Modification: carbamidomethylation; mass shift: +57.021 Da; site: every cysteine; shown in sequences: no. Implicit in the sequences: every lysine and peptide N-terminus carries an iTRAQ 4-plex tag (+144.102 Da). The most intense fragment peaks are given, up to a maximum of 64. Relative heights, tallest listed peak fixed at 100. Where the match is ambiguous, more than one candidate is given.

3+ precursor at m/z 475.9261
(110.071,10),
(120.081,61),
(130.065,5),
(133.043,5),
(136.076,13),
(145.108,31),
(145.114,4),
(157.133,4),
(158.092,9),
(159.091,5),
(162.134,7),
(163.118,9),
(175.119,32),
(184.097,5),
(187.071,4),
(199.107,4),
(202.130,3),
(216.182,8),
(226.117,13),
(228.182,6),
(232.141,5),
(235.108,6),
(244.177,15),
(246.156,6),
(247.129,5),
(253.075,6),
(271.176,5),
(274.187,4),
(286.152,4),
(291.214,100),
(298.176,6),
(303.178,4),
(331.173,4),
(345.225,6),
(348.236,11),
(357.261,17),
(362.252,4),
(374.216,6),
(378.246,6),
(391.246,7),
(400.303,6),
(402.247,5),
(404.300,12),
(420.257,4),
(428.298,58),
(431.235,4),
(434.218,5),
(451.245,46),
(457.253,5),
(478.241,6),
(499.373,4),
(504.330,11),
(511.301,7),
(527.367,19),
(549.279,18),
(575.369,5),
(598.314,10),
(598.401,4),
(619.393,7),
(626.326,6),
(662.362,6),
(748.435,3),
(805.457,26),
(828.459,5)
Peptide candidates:
1) VIAVADDFCK (confidence 0.99)
Elemental formula: C58[13C]6H104N14[15N]2O18S
Calculated mass: 1424.7577 Da
Precursor mass error: -0.9 ppm
Matched intensity: 54%
Bond coverage: 8 of 9
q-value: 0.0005
Taxon: Mus musculus
Residues whose order the peaks leave open: none
Identified fragments:
(110.071,10) unknown,
(120.081,61) immonium F,
(130.065,5) unknown,
(133.043,5) immonium C(cam),
(136.076,13) unknown,
(145.108,31) cleaved tag,
(145.114,4) unknown,
(157.133,4) unknown,
(158.092,9) unknown,
(159.091,5) unknown,
(162.134,7) unknown,
(163.118,9) unknown,
(175.119,32) unknown,
(184.097,5) unknown,
(187.071,4) AD internal,
(199.107,4) unknown,
(202.130,3) unknown,
(216.182,8) a1,
(226.117,13) unknown,
(228.182,6) unknown,
(232.141,5) unknown,
(235.108,6) unknown,
(244.177,15) b1,
(246.156,6) unknown,
(247.129,5) unknown,
(253.075,6) unknown,
(271.176,5) unknown,
(274.187,4) y1-NH3,
(286.152,4) unknown,
(291.214,100) y1,
(298.176,6) unknown,
(303.178,4) unknown,
(331.173,4) unknown,
(345.225,6) unknown,
(348.236,11) unknown,
(357.261,17) b2,
(362.252,4) unknown,
(374.216,6) unknown,
(378.246,6) unknown,
(391.246,7) unknown,
(400.303,6) a3,
(402.247,5) unknown,
(404.300,12) unknown,
(420.257,4) unknown,
(428.298,58) b3,
(431.235,4) unknown,
(434.218,5) y2-NH3,
(451.245,46) y2,
(457.253,5) unknown,
(478.241,6) unknown,
(499.373,4) a4,
(504.330,11) unknown,
(511.301,7) unknown,
(527.367,19) b4,
(549.279,18) unknown,
(575.369,5) unknown,
(598.314,10) y3,
(598.401,4) b5,
(619.393,7) unknown,
(626.326,6) unknown,
(662.362,6) unknown,
(748.435,3) unknown,
(805.457,26) unknown,
(828.459,5) b7

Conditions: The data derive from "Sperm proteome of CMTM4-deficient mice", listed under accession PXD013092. The material is from Mus musculus. Recorded for this sample: material: sperm; itraq mix: Cmtm4 knockout and wild type. The protease here was trypsin. For these measurements the instrument was Q Exactive.